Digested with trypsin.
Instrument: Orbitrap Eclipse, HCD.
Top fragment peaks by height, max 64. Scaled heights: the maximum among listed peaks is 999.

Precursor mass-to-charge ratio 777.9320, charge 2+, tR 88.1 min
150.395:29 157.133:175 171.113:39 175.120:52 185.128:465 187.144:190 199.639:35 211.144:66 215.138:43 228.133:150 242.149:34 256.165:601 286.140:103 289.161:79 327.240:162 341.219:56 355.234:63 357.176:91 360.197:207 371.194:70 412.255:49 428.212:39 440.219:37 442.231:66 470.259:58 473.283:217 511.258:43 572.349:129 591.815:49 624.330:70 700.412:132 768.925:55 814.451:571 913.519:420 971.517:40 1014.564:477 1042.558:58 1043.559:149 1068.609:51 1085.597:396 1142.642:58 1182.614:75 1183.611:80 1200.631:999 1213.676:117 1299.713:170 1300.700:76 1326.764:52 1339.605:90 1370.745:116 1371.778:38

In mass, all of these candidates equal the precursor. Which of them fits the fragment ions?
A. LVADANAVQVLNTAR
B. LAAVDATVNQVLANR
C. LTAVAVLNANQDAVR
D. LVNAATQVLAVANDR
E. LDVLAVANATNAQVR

Option B, LAAVDATVNQVLANR.

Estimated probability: 99%
Annotated peaks: 157.133 [a2], 171.113 [int AV], 175.120 [y1], 185.128 [b2], 228.133 [int QV], 242.149 [int AAV], 256.165 [b3], 286.140 [int AVD], 289.161 [y2], 327.240 [a4], 341.219 [int QVL], 355.234 [b4], 357.176 [int AAVD], 360.197 [y3], 412.255 [int QVLA], 470.259 [b5], 473.283 [y4], 572.349 [y5], 591.815 [y11-H2O^2+], 624.330 [b7-H2O], 700.412 [y6], 768.925 [parent-H2O^2+], 814.451 [y7], 913.519 [y8], 1014.564 [y9], 1085.597 [y10], 1182.614 [y11-H2O], 1183.611 [y11-NH3], 1200.631 [y11], 1299.713 [y12], 1370.745 [y13]